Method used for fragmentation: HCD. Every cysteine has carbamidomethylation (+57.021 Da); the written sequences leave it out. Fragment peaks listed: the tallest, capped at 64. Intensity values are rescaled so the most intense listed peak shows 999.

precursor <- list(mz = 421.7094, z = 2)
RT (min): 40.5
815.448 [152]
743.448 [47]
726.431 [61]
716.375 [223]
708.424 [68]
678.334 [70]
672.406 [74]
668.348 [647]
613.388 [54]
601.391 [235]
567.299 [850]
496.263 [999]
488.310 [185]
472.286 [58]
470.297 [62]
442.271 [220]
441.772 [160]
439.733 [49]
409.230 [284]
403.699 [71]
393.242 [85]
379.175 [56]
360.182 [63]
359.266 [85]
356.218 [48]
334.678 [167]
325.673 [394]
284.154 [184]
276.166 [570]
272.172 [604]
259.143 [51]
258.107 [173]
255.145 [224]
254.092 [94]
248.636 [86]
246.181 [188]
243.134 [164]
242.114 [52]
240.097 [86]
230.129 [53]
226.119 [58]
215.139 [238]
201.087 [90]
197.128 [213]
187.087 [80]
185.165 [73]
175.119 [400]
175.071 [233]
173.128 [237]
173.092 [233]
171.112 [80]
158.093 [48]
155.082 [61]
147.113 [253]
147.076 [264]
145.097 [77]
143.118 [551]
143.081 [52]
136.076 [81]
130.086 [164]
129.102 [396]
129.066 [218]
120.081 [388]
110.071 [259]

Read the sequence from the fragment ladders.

At charge 2+, a precursor m/z of 421.7094 gives a neutral mass of 841.404 Da.

y ladder as read from the C-terminus, with water plus a proton (19.018) as the base:
y1 175.119: +156.101 = R
y2 272.172: +97.053 = P
y3 409.230: +137.058 = H
y4 496.263: +87.033 = S
y5 567.299: +71.036 = A
y6 668.348: +101.049 = T
Intact peptide (MH+) less the final y ion: 174.06 = perhaps S + S

Putting the steps together: [gap 174.06]TASHPR. This is not a full sequence.

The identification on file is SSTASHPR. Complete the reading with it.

SS accounts for the 174.06 gap (calc. 174.064).
Its calculated mass is 841.404 Da, and the precursor gives 841.404.

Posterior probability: 99%
Annotation: immonium H 110.07, TA-CO internal 145.10, a2 147.08, TA-H2O internal 155.08, y1-NH3 158.09, TA internal 173.09, b2 175.07, y1 175.12, y4^2 248.64, y2-NH3 255.15, b3-H2O 258.11, y2 272.17, y5^2 284.15, y6-H2O^2 325.67, y6^2 334.68, y3 409.23, y4 496.26, y5 567.30, y6 668.35